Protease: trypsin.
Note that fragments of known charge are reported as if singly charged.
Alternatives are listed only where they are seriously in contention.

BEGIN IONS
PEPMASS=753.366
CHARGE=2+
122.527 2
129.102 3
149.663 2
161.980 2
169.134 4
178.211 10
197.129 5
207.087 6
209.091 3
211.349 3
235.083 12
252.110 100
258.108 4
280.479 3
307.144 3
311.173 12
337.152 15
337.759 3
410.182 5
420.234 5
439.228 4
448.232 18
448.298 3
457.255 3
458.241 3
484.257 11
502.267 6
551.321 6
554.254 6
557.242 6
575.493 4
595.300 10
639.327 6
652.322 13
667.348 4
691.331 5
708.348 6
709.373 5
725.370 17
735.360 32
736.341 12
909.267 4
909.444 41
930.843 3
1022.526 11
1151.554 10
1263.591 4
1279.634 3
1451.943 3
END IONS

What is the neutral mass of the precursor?
1504.717 Da, found by subtracting 1.00728 from the m/z and multiplying the difference by 2.

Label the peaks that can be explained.
209.091 is b2-H2O, 337.152 is b3-H2O, 439.228 is y3, 554.254 is y4, 667.348 is y5, 909.444 is y7, 1022.526 is y8, 1151.554 is y9, 1279.634 is y10

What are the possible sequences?
EPQELNQIDYTR
Confidence: near certain